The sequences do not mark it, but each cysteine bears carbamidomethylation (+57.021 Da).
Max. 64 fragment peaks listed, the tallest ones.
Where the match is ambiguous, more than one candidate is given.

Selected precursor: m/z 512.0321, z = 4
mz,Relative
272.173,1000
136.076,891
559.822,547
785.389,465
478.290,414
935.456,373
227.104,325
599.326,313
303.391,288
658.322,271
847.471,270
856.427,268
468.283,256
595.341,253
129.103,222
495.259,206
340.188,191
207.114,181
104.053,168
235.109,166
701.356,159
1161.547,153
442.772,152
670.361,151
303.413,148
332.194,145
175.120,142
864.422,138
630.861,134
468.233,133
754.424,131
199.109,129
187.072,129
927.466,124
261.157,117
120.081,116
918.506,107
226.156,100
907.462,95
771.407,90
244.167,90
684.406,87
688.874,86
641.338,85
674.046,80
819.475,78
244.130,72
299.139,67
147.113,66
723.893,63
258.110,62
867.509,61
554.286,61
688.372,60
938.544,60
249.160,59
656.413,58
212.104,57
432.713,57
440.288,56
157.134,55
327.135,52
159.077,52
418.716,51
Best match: KPEIMADAAYAILTREPR (highly likely, 90%)
Molecular formula: C90H149N25O27S | Calculated monoisotopic mass: 2044.0775 Da | Mass error: +10.6 ppm | Backbone bonds with an ion: 11 of 17 | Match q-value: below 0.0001 | Protein: Hydroxysteroid dehydrogenase-like protein 2 (Hsdl2, Q9VB10) | Organism: Drosophila melanogaster | Neutral mass: 2044.099 Da
Fragment assignments: M immonium = 104.053, Y immonium = 136.076, internal AD-CO = 159.077, y1 = 175.120, internal AD = 187.072, internal PE-CO = 199.109, internal AY-CO = 207.114, b2 = 226.156, internal PE = 227.104, internal AY = 235.109, internal ADA = 258.110, y2 = 272.173, internal PEI = 340.188, a4 = 440.288, y7++ = 442.772, b4 = 468.283, y8++ = 478.290, y9++ = 559.822, y10++ = 595.341, b5 = 599.326, y11++ = 630.861, y5-NH3 = 641.338, b6 = 670.361, y12++ = 688.372, y12++ isotope = 688.874, y13++ = 723.893, y6-NH3 = 754.424, b7 = 785.389, b8 = 856.427, y7-NH3 = 867.509, b9 = 927.466, y8-NH3 = 938.544
Likely also present: RHPYFYAPELLYYANK (4+), giving y1 = 147.113, y2 = 261.157, y3 = 332.194, y4 = 495.259, b4 = 554.286, y5 = 658.322, b5 = 701.356, y6 = 771.407, b6 = 864.422, b7 = 935.456, b9 = 1161.547

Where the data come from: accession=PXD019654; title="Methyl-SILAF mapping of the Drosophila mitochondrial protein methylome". The biological material was derived from Drosophila melanogaster. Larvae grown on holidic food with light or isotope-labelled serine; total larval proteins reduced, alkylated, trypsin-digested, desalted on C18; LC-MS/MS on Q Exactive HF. Proteins were digested with trypsin. The method of fragmentation was HCD.